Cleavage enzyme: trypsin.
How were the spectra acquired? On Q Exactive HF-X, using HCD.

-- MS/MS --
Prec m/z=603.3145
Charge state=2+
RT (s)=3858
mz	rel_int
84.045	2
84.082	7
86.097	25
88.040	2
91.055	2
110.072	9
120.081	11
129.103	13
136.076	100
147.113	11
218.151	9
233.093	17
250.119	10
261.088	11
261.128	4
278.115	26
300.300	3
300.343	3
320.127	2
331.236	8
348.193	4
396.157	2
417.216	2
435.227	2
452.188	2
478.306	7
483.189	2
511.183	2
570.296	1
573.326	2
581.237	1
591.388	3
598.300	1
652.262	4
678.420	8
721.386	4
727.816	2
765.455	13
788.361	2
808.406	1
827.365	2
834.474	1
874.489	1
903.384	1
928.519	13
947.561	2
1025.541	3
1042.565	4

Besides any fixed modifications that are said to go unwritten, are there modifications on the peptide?
No.

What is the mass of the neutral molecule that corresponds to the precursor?
Neutral mass: 1204.614 Da; formula: (m/z − 1.00728) × 2.

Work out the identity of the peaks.
| m/z | ion |
|---|---|
| 147.113 | y1 |
| 218.151 | y2 |
| 331.236 | y3 |
| 478.306 | y4 |
| 591.388 | y5 |
| 678.420 | y6 |
| 765.455 | y7 |
| 928.519 | y8 |
| 1042.565 | y9 |
| 278.115 | b2 |
| 129.103 | y1-18 |
| 1025.541 | y9-17 |
| 261.088 | b2-17 |
| 511.183 | b4-17 |
| 250.119 | a2 |
| 348.193 | internal-SLF |
| 435.227 | internal-SSLF |
| 84.082 | imm. K-17 |
| 86.097 | imm. L/I |
| 120.081 | imm. F |
| 136.076 | imm. Y |

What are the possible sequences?
YNYSSLFLAK (prob. 0.99)